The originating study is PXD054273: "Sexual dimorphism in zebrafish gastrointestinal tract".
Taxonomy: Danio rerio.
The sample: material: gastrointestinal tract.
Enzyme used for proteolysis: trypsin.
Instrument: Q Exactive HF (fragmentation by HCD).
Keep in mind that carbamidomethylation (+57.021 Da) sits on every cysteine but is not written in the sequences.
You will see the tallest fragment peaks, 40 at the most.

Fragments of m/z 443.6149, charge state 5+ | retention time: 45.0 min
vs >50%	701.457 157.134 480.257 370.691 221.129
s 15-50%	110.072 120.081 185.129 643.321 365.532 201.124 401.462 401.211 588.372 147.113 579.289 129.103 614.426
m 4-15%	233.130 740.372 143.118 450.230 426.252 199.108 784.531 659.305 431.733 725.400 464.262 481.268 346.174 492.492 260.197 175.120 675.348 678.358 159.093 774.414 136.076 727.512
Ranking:
  TFPELDDHHHLGHVDAAFR - 0.90
Elemental formula: C99H140N30O29
Calculated monoisotopic mass: 2213.0402 Da
Error: -1.0 ppm
Intensity explained: 22%
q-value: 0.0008
Source protein: Hemopexin (hpx, Q6PHG2)
Position in protein: 89-107
Protein's organism: Danio rerio
Precursor neutral mass: 2213.038 Da
Order taken from the database: T1-P3, E4-H13, A16-F18
Matched peaks: a2 = 221.129; immonium H = 110.072; immonium F = 120.081; y5 = 579.289; y4 = 464.262; b3 = 346.174; y1 = 175.120; y6 = 678.358